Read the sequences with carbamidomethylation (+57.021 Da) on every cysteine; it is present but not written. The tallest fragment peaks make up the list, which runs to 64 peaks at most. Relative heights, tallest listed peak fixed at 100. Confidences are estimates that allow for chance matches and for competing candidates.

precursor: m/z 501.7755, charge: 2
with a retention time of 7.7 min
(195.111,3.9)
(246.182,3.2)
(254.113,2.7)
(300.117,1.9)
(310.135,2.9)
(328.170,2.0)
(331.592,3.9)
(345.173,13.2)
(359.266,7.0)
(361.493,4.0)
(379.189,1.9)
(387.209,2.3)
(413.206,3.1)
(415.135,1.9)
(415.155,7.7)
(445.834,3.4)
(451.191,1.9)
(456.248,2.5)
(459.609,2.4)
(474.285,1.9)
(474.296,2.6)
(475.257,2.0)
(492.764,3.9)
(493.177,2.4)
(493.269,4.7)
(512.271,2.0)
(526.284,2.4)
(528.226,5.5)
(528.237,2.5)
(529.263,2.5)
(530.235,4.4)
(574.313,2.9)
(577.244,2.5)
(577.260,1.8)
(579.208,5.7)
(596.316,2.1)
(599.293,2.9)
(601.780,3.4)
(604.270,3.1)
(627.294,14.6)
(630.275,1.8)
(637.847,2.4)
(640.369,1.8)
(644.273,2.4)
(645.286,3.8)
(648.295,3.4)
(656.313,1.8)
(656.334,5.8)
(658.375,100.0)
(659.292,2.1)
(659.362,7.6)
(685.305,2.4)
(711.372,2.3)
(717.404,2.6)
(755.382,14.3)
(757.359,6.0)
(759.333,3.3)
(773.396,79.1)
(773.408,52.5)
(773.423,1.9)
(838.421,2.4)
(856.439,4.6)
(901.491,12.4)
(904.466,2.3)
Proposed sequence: TKDPSDIVK [very strong, 99%]
Modified residues: none | Chemical formula: C43H75N11O16 | Mass error: -2.9 ppm | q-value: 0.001 | Protein match: TonB-dependent receptor (CC_2194, Q9A6A0) | Location: 175-183 | Precursor neutral mass: 1001.536 Da
Peak identities:
(195.111,3.9) "unknown"
(246.182,3.2) "y2"
(254.113,2.7) "unknown"
(300.117,1.9) "int(DPS)"
(310.135,2.9) "unknown"
(328.170,2.0) "unknown"
(331.592,3.9) "unknown"
(345.173,13.2) "b3"
(359.266,7.0) "y3"
(361.493,4.0) "unknown"
(379.189,1.9) "b7(2+)"
(387.209,2.3) "y7(2+)"
(413.206,3.1) "int(PSDI)"
(415.135,1.9) "unknown"
(415.155,7.7) "unknown"
(445.834,3.4) "unknown"
(451.191,1.9) "unknown"
(456.248,2.5) "unknown"
(459.609,2.4) "unknown"
(474.285,1.9) "unknown"
(474.296,2.6) "y4"
(475.257,2.0) "unknown"
(492.764,3.9) "precursor-18(2+)"
(493.177,2.4) "unknown"
(493.269,4.7) "precursor-17(2+)"
(512.271,2.0) "int(PSDIV)"
(526.284,2.4) "unknown"
(528.226,5.5) "unknown"
(528.237,2.5) "unknown"
(529.263,2.5) "b5"
(530.235,4.4) "unknown"
(574.313,2.9) "unknown"
(577.244,2.5) "unknown"
(577.260,1.8) "unknown"
(579.208,5.7) "unknown"
(596.316,2.1) "unknown"
(599.293,2.9) "unknown"
(601.780,3.4) "unknown"
(604.270,3.1) "unknown"
(627.294,14.6) "unknown"
(630.275,1.8) "unknown"
(637.847,2.4) "unknown"
(640.369,1.8) "y6-18"
(644.273,2.4) "unknown"
(645.286,3.8) "unknown"
(648.295,3.4) "unknown"
(656.313,1.8) "unknown"
(656.334,5.8) "unknown"
(658.375,100.0) "y6"
(659.292,2.1) "unknown"
(659.362,7.6) "unknown"
(685.305,2.4) "unknown"
(711.372,2.3) "unknown"
(717.404,2.6) "unknown"
(755.382,14.3) "y7-18"
(757.359,6.0) "b7"
(759.333,3.3) "unknown"
(773.396,79.1) "unknown"
(773.408,52.5) "y7"
(773.423,1.9) "unknown"
(838.421,2.4) "b8-18"
(856.439,4.6) "b8"
(901.491,12.4) "y8"
(904.466,2.3) "unknown"

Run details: The biological material was derived from Caulobacter vibrioides. The study asks what physiological cost comes from constitutive upregulation of the AcrAB2NodT efflux pump in a Caulobacter vibrioides tipR deletion mutant, which is sensitive to copper and other transition metals. Whole-cell proteomes of exponential-phase cultures, treated with copper for one hour, were analysed by LC-MS/MS. Recorded for this sample: material: whole cells (total protein fraction). Digestion: trypsin. Instrument for these spectra: timsTOF Pro.